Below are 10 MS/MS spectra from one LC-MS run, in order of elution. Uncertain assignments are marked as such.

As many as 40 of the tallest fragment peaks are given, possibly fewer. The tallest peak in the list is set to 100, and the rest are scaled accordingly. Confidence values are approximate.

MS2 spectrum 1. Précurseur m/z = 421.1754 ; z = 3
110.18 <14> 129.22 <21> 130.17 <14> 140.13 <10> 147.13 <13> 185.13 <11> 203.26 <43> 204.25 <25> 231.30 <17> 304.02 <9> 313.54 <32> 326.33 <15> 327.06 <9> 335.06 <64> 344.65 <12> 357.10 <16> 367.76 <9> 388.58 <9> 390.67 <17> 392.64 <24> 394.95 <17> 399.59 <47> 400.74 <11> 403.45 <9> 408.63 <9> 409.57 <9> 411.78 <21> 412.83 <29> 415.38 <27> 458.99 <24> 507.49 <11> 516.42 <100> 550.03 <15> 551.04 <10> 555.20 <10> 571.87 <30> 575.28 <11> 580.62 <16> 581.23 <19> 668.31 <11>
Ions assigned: {"y1 +K": 147.13, "y7++": 408.63, "y8++ +T": 458.99, "y9++ +D": 516.42, "b2 +TE": 231.30, "b5 +DTQ": 575.28, "b6++ +H": 357.10, "y1-H2O": 129.22, "a2": 203.26, "prec-H2O+++": 415.38, "immonium H": 110.18}
Assignment: TEDTQHC(cam)GEGK - very strong, 99%
Precursor mass error: +0.2 ppm; Bonds covered: 6 of 10; Source protein: Sodium-coupled neutral amino acid transporter 3 (Slc38a3, Q9DCP2); Stretches of unproven order: T1-E2, C7-G10

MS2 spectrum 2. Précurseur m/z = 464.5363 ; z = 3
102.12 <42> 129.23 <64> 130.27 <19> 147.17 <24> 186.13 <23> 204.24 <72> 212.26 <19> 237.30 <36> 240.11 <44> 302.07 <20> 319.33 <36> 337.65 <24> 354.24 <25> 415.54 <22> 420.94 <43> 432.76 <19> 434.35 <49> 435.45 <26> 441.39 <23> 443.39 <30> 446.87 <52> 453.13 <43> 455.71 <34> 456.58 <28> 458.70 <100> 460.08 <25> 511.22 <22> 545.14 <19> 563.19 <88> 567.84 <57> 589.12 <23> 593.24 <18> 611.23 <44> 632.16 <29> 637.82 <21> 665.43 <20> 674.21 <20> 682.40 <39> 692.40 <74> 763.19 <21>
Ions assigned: {"y1 +K": 147.17, "y2 +G": 204.24, "y3 +D": 319.33, "y4 +D": 434.35, "y5 +E": 563.19, "y6 +E": 692.40, "y8++ +EA": 446.87, "y9++ +K": 511.22, "y10++ +N": 567.84, "y11++ +Q": 632.16, "b7++": 415.54, "y1-H2O": 129.23, "y2-H2O": 186.13, "b3-H2O": 354.24, "a1": 102.12, "prec-H2O+++": 458.70}
Assignment: EQNKEAEEDDGK - very strong, 99%
Precursor mass error: +1.6 ppm; Bonds covered: 10 of 11; Source protein: High mobility group nucleosome-binding domain-containing protein 5 (Hmgn5, Q9JL35); Stretches of unproven order: E5-A6

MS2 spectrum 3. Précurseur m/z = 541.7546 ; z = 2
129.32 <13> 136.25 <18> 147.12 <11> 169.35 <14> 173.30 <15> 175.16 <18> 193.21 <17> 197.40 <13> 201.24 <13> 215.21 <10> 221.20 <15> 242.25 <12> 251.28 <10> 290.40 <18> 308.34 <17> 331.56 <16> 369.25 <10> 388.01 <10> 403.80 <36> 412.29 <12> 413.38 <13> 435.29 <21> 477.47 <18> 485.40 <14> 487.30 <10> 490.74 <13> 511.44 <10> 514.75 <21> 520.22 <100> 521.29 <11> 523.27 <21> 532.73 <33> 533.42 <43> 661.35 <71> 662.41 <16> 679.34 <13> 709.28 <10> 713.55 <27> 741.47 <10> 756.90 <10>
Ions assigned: no assignments
Assignment: no reliable match

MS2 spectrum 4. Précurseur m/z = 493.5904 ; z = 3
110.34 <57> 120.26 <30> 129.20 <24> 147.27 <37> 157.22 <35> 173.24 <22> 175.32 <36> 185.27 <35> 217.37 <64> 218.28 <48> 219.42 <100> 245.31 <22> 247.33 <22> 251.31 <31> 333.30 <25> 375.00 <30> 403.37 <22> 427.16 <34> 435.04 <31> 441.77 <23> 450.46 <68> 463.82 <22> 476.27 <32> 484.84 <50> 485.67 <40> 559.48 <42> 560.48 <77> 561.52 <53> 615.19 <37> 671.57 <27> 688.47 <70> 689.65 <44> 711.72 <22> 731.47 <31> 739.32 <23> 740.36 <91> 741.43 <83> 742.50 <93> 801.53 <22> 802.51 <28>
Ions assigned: {"y1 +R": 175.32, "y7": 731.47, "y8++ +H": 435.04, "y11++ +SLC(cam)": 615.19, "y12++ +L": 671.57, "b2 +HL": 251.31, "b6++": 375.00, "b7++ +G": 403.37, "y1-H2O": 157.22, "immonium H": 110.34}
Assignment: HLSLC(cam)HGLSDLAR - moderate, 80%

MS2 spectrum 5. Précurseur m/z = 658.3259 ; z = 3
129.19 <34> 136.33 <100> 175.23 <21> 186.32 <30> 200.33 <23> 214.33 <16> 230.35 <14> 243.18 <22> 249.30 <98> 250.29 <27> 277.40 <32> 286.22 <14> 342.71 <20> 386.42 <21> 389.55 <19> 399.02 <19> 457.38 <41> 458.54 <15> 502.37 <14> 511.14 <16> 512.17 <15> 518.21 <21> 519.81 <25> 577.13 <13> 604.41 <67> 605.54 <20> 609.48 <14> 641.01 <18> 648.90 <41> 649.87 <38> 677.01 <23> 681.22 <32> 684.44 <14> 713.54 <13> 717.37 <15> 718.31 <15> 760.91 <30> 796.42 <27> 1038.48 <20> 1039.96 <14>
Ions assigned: no assignments
Assignment: none found

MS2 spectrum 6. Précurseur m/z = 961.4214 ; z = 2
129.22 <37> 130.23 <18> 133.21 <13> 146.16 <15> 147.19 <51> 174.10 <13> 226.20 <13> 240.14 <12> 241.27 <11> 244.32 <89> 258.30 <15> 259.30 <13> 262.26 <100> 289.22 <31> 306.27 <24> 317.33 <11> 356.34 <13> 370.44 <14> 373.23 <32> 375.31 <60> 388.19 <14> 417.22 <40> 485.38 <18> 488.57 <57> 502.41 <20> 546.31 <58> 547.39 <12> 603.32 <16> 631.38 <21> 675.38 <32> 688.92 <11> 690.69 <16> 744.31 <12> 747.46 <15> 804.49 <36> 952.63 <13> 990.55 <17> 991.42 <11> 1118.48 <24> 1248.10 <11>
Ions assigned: {"y1 +K": 147.19, "y2 +D": 262.26, "y3 +L": 375.31, "y4 +L": 488.57, "y5 +D": 603.32, "y7 +GS": 747.46, "y8 +G": 804.49, "y10 +GE": 990.55, "y13++ +EEK": 688.92, "b1 +(ac)-M": 174.10, "b2 +D": 289.22, "b3 +Q": 417.22, "b4 +E": 546.31, "b5 +E": 675.38, "b9": 1118.48, "y1-H2O": 129.22, "a1": 146.16, "prec-H2O++": 952.63, "b4 M+1": 547.39, "y10 M+1": 991.42}
Assignment: (ac)-MDQEEEKGEGGSDLLDK - very strong, 99%
Precursor mass error: +1.2 ppm; Bonds covered: 13 of 16; Source protein: Purkinje cell protein 2 (L7) (Pcp2, A8IK50); Stretches of unproven order: E6-K7, G8-E9, G11-S12

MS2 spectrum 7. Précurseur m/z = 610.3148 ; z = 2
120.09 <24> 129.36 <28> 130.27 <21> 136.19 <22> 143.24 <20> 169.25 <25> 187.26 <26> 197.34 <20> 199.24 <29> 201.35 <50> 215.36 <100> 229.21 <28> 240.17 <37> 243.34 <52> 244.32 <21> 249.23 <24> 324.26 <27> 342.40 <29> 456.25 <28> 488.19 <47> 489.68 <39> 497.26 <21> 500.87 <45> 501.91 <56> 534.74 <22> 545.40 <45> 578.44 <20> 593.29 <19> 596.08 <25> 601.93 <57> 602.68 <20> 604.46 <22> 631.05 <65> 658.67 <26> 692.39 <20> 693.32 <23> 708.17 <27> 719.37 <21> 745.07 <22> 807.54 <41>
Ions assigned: {"y6": 692.39, "y7 +D": 807.54, "y9++ +VA": 489.68, "b2 +EI": 243.34, "b3 +V": 342.40, "y1-H2O": 129.36, "b3-H2O": 324.26, "a2": 215.36}
Assignment: EIVADSDVMLK - weak, 45%

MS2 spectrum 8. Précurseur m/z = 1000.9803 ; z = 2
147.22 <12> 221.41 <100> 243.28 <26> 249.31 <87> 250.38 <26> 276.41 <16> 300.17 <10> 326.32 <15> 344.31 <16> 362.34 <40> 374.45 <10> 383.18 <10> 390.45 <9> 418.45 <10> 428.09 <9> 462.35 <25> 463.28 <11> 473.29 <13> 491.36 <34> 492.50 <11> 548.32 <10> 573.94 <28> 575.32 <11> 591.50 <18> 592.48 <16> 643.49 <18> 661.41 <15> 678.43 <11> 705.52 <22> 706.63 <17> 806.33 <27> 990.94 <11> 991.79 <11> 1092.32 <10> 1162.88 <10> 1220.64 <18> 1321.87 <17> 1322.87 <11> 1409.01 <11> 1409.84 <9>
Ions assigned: no assignments
Assignment: none found

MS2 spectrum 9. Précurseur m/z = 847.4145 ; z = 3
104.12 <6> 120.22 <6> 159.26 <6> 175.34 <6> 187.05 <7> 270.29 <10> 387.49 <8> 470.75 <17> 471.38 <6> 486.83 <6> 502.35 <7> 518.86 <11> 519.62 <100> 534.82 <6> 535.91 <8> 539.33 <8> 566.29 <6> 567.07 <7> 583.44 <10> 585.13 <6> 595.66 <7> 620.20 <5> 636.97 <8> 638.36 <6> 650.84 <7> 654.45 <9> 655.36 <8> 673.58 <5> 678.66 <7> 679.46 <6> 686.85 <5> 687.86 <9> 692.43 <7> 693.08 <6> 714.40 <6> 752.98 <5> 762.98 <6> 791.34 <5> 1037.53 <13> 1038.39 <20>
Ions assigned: {"y1 +R": 175.34, "y3 +VI": 387.49, "y4 +D": 502.35, "y6 +LV": 714.40, "y9 +PPE": 1037.53, "y9++": 519.62, "b5": 566.29, "y2-H2O": 270.29, "y5-H2O": 583.44, "y8++ or b9++": 470.75}
Assignment: (pyro)-QLNNLADSTEEGTM(ox)PPELVDVIR - strong, 90%
Precursor mass error: +4.1 ppm; Bonds covered: 6 of 22; Source protein: Guanine nucleotide-binding protein G(t) subunit alpha-2 (Gnat2, P50149); Stretches of unproven order: Q1-L5, A6-M14, P15-E17, L18-V19, V21-I22

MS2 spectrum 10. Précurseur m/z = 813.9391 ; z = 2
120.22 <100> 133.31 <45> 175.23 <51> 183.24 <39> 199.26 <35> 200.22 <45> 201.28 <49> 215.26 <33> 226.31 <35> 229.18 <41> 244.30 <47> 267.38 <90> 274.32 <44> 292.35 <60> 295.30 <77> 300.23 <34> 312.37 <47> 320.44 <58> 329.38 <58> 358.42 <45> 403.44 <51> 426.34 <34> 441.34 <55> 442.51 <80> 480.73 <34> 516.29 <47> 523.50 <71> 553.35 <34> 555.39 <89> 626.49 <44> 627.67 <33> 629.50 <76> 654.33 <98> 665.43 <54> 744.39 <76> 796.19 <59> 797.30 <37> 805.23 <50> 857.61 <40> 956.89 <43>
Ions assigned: {"y1 +R": 175.23, "y2 +V": 274.32, "y3 +E": 403.44, "y4 +L": 516.29, "y5 +I": 629.50, "y6 +D": 744.39, "y7 +I": 857.61, "y8 +V": 956.89, "b2 +QA": 200.22, "b3 +E": 329.38, "b6-NH3": 654.33, "prec-H2O++": 805.23}
Assignment: QAEENVVIDILEVR - very strong, 99%
Precursor mass error: +0.7 ppm; Bonds covered: 10 of 13; Source protein: VPS10 domain-containing receptor SorCS2 (Sorcs2, Q9EPR5); Stretches of unproven order: Q1-A2, E4-V6

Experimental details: Biological source: Mus musculus. Sample details: material: retina; genotype: RhoP23H/WT heterozygous; health: retinitis pigmentosa model (autosomal dominant). Digestion protease: trypsin. Run on Orbitrap Fusion Lumos, fragmented with HCD. Fragments were measured at unit resolution, so match them within 0.5 m/z.